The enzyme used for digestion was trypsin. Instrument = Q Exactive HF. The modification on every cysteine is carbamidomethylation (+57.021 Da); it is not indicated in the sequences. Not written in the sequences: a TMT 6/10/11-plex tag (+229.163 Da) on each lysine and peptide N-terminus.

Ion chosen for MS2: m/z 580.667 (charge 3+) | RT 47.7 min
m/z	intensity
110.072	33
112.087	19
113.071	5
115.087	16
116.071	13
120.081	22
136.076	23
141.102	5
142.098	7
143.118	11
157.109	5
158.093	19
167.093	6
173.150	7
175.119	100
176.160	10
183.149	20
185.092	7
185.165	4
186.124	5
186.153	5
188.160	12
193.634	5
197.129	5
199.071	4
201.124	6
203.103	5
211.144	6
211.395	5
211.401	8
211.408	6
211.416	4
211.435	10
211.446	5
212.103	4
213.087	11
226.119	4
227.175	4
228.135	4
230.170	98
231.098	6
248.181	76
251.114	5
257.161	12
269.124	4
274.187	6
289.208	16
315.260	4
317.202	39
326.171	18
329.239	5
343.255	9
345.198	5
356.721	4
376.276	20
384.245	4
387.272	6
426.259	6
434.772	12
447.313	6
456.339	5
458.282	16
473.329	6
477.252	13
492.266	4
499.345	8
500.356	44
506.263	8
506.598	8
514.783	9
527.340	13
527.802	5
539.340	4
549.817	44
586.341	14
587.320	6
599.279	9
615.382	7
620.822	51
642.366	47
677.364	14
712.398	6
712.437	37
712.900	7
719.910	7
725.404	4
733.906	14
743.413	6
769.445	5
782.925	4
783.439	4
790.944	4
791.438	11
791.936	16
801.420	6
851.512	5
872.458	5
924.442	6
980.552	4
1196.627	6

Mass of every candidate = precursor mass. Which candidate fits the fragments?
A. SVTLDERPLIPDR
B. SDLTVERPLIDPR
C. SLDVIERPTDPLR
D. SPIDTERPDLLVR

D, namely SPIDTERPDLLVR.

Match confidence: near certain
Peak labels:
mz,ion
112.087,Imm-R-NH3
157.109,y1-H2O
158.093,y1-NH3
175.119,y1
183.149,internal PI-CO
185.092,internal PD-CO
203.103,internal TE-CO
211.144,internal PI
213.087,internal PD
227.175,internal LL
230.170,tag ion
231.098,internal TE
257.161,y2-NH3
274.187,y2
289.208,a1
317.202,b1
326.171,internal PID
356.721,y6²⁺
387.272,y3
426.259,y7-NH3²⁺
434.772,y7²⁺
499.345,a3
500.356,y4
514.783,b7²⁺
527.340,b3
549.817,y9²⁺
615.382,y5
620.822,b9²⁺
642.366,b4
677.364,b10²⁺
712.398,y12²⁺
712.437,y6
712.900,y12²⁺ 13C
725.404,b5-H2O
733.906,b11²⁺
743.413,b5
783.439,b12²⁺
851.512,y7-NH3
872.458,b6
980.552,y8-NH3
1196.627,y10-NH3